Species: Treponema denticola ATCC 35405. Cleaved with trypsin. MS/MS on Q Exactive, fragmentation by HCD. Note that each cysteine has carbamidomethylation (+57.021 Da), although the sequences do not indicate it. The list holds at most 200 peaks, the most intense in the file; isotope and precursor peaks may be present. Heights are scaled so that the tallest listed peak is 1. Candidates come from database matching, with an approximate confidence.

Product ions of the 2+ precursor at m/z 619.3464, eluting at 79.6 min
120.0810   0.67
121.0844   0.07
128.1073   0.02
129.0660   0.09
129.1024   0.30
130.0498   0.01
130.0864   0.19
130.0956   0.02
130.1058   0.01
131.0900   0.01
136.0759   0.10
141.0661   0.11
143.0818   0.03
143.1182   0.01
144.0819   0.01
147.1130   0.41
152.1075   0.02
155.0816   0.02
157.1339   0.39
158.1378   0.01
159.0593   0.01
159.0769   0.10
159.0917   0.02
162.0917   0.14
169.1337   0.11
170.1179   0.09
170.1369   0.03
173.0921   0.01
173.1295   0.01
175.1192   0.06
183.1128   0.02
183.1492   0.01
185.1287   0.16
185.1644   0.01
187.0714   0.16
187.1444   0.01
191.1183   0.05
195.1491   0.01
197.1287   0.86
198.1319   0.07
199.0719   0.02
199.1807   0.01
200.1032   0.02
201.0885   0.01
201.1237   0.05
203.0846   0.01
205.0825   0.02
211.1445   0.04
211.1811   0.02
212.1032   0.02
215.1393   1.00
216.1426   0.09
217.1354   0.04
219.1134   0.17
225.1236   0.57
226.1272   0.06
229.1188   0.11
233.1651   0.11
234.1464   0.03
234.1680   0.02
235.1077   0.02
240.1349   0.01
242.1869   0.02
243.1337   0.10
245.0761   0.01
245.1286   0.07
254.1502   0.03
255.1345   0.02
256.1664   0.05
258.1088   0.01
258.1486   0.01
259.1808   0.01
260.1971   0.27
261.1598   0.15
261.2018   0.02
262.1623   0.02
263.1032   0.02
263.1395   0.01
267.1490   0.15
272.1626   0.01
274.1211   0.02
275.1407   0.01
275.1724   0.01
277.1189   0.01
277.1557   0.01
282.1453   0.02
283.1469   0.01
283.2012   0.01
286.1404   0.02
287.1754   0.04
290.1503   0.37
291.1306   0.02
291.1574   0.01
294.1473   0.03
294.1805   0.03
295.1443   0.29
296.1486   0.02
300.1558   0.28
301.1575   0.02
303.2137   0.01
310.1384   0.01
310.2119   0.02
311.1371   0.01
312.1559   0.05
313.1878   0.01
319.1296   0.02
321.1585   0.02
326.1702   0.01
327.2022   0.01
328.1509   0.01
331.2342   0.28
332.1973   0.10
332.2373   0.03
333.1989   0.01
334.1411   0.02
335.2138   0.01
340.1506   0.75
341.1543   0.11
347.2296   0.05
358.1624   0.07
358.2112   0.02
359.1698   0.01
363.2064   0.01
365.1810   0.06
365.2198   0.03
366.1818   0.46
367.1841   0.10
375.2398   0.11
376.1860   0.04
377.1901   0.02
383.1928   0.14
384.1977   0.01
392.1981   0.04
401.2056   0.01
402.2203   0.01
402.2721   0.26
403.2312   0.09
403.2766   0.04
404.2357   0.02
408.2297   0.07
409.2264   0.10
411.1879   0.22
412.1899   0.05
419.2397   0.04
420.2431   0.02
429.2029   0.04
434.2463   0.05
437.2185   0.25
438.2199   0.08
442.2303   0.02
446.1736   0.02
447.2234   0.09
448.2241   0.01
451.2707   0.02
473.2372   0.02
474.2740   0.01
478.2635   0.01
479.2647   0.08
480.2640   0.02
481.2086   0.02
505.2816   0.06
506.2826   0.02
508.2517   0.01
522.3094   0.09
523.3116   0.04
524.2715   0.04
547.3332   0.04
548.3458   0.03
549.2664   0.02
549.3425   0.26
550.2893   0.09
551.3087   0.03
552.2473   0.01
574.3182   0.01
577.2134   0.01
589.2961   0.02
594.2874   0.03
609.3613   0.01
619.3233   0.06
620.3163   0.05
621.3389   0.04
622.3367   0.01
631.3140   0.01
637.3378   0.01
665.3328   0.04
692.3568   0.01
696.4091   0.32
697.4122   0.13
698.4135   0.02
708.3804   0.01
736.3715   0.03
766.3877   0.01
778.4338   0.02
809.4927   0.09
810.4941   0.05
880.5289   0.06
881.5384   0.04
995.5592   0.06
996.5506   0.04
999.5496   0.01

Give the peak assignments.
y1	147.1130
y2	260.1971
y3	331.2342
y4	402.2721
y5	549.3425
y5 2+	275.1724
y6	696.4091
y7	809.4927
y8	880.5289
y9	995.5592
b2	243.1337
b3	358.1624
b4	429.2029
y1-H2O	129.1024
y1-NH3	130.0864
y2-H2O	242.1869
b2-H2O	225.1236
b3-H2O	340.1506
b4-H2O	411.1879
b5-H2O	524.2715
a2	215.1393
a4	401.2056
int(AA)	143.0818
int(AL-CO)	157.1339
int(DA-CO)	159.0769
int(AL)	185.1287
int(DA)	187.0714
int(FA-CO)	191.1183
int(LD-CO)	201.1237
int(FA)	219.1134
int(LD)	229.1188
int(LF-CO)	233.1651
int(AAI)	256.1664
int(LF)	261.1598
int(FF-CO)	267.1490
int(FAA)	290.1503
int(FF)	295.1443
int(LDA)	300.1558
int(ALF)	332.1973
int(FFA)	366.1818
int(FAAI)	403.2312
int(LFF)	408.2297
int(FFAA)	437.2185
int(DALF)	447.2234
int(ALFF)	479.2647
imm F	120.0810
imm F iso1	121.0844
y1-NH3 iso1	131.0900
int(AL-CO) iso1	158.1378
a2 iso1	216.1426
b2-H2O iso1	226.1272
int(LF-CO) iso1	234.1680
y2 iso1	261.2018
int(LF) iso1	262.1623
int(FF) iso1	296.1486
int(LDA) iso1	301.1575
y3 iso1	332.2373
int(ALF) iso1	333.1989
b3-H2O iso1	341.1543
int(FFA) iso1	367.1841
y4 iso1	403.2766
int(FAAI) iso1	404.2357
b4-H2O iso1	412.1899
int(FFAA) iso1	438.2199
int(DALF) iso1	448.2241
int(ALFF) iso1	480.2640
y6 iso1	697.4122
y6 iso2	698.4135
y7 iso1	810.4941
y8 iso1	881.5384

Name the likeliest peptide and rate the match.
- ELDALFFAAIK 0.99

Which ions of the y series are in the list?
y1, y2, y3, y4, y5, y6, y7, y8 and y9.

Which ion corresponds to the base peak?
m/z 215.1393 represents a2, namely the first 2 residues (EL), charge 1+, minus CO.